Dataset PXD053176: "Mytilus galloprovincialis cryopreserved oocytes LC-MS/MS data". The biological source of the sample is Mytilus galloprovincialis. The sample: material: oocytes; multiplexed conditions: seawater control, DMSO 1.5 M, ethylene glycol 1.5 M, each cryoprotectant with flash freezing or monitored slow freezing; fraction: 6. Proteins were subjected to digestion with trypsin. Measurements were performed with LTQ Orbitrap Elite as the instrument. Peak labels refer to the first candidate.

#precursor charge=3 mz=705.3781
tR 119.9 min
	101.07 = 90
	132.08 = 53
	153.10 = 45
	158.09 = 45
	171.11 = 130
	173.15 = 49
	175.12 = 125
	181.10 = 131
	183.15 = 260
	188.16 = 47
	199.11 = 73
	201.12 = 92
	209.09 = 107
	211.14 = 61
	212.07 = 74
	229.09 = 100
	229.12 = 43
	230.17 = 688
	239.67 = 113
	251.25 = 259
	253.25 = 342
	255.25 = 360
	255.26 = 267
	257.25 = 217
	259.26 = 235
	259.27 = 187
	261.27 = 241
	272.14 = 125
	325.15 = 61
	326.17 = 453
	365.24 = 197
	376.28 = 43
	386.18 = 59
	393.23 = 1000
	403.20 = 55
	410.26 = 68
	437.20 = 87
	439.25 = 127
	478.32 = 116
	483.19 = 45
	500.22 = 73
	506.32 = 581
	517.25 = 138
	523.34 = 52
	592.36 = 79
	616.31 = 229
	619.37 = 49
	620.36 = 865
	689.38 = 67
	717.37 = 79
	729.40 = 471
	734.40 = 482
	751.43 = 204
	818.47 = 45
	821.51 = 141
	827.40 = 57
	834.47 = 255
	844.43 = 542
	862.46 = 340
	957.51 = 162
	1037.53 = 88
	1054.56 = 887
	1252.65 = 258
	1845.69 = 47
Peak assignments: y1 at 175.12 | y3 at 403.20 | y4 at 517.25 | y5 at 616.31 | y6 at 729.40 | y7 at 844.43 | y8 at 957.51 | y9 at 1054.56 | y11 at 1252.65 | b1 at 393.23 | b2 at 506.32 | b3 at 620.36 | b4 at 734.40 | b5 at 862.46 | y1-NH3 at 158.09 | y2-NH3 at 272.14 | y3-NH3 at 386.18 | y4-NH3 at 500.22 | y7-NH3 at 827.40 | y9-NH3 at 1037.53 | b4-NH3 at 717.37 | a1 at 365.24 | a2 at 478.32 | a3 at 592.36 | a5 at 834.47 | internal PT-CO at 171.11 | internal PT-H2O at 181.10 | internal PI-CO at 183.15 | internal PT at 199.11 | internal ID-CO at 201.12 | internal PI at 211.14 | internal NN at 229.09 | internal ID at 229.12 | internal PID at 326.17 | internal PIDI at 439.25 | imm Q at 101.07 | intact tag at 230.17
Suggested sequence: (+229.16)-YINNQPTPIDIVNNNR
Confidence: confident, 99%
Modifications: a TMT 6/10/11-plex tag on the N-terminus
Chemical formula: C89[13C]4H149N26[15N]O29
Matched intensity: 73%
Backbone bonds with an ion: 13 of 15
Protein match: Hemicentin (MGAL_10B047027, A0A8B6FU41)
Residues: 2191-2206
Protein's organism: Mytilus galloprovincialis